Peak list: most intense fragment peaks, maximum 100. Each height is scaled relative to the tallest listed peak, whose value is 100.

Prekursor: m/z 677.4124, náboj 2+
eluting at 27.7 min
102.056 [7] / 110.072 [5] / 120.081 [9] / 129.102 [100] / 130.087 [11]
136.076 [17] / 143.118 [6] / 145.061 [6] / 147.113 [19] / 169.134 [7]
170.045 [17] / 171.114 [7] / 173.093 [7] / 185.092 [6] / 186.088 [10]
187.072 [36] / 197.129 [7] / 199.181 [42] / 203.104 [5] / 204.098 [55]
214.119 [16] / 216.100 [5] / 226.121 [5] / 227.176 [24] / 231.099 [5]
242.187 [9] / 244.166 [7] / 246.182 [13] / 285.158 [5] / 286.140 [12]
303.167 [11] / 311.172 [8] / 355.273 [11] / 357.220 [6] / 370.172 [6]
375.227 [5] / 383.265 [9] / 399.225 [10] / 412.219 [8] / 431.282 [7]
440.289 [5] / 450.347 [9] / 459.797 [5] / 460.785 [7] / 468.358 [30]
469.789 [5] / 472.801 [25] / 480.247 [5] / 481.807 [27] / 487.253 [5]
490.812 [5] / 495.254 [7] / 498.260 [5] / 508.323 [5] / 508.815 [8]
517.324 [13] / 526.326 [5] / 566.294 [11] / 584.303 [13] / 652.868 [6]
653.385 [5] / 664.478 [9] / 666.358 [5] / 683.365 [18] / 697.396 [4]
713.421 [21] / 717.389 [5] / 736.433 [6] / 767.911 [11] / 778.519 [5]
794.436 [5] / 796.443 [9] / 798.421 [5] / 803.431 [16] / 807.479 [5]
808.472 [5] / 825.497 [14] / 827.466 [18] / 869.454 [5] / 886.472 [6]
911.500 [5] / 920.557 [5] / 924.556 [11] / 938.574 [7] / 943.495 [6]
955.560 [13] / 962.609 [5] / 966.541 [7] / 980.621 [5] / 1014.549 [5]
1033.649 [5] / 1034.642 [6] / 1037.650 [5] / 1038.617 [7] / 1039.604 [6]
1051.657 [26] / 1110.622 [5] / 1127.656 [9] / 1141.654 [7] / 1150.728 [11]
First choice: IIKLPVNTTAVNA
How sure: confident, 99%
Modified residues: none; Elemental formula: C61H108N16O18; Calculated monoisotopic mass: 1352.8028 Da; Backbone bonds with an ion: 9 of 12; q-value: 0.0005; From protein: S-adenosylmethionine synthase (mat, P0CW63); Position in protein: 104-116; Organism: Methanococcus maripaludis; Precursor neutral mass: 1352.810 Da; Termini: one end was not made by the enzyme
Ions assigned: 186.09: y2-H2O | 187.07: y2-NH3 | 199.18: a2 | 204.10: y2 | 227.18: b2 | 285.16: y3-H2O | 286.14: y3-NH3 | 303.17: y3 | 311.17: internal PVN | 355.27: b3 | 412.22: internal PVNT | 431.28: b8-H2O^2 | 440.29: b8^2 | 450.35: b4-H2O | 468.36: b4 | 481.81: b9-H2O^2 | 490.81: b9^2 | 517.32: b10-H2O^2 | 526.33: b10^2 | 584.30: internal PVNTTA | 664.48: b6 | 778.52: b7 | 886.47: y9 | 962.61: b9-H2O | 980.62: b9 | 1033.65: b10-H2O | 1034.64: b10-NH3 | 1051.66: b10 | 1110.62: y11-NH3 | 1127.66: y11 | 1150.73: b11

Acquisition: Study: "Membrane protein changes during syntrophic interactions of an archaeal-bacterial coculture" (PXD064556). Organisms in this study: Nitratidesulfovibrio vulgaris str. Hildenborough and Methanococcus maripaludis S2. Experimental condition: treatment: monoculture; material: whole cells; medium: CCMA medium, anaerobic, 37 °C; time: stationary phase. Enzyme: trypsin. How were the spectra acquired? On Orbitrap Exploris 480, using HCD.